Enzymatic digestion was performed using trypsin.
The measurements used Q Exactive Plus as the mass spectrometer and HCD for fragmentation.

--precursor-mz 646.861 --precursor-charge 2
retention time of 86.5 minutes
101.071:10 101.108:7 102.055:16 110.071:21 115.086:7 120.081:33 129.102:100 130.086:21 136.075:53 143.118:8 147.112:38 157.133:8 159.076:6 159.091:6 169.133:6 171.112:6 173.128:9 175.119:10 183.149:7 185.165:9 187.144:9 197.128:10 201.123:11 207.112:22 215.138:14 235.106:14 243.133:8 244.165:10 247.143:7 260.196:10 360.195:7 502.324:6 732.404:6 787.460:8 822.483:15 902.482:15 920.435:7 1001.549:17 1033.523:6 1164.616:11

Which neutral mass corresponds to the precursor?
M = (m/z − 1.00728) × 2 = 1291.707 Da.

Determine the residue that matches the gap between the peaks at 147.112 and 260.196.
The gap is 113.084, which matches leucine or isoleucine (L/I), residue mass 113.084.

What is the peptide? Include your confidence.
KYVDAVDELLK (0.99)

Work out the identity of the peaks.
101.11: a1, 102.06: imm. E, 129.10: y1-H2O, 130.09: y1-NH3, 136.08: imm. Y, 147.11: y1, 260.20: y2, 502.32: y4, 787.46: y7, 902.48: y8, 920.44: b8, 1001.55: y9, 1033.52: b9, 1164.62: y10

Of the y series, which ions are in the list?
y1, y2, y4, y7, y8, y9 and y10.

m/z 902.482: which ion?
m/z 902.482 is identified as y8, representing the last 8 residues (DAVDELLK), charge 1+.

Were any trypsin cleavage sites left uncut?
The peptide has 1, after K1.

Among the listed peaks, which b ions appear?
b8 and b9.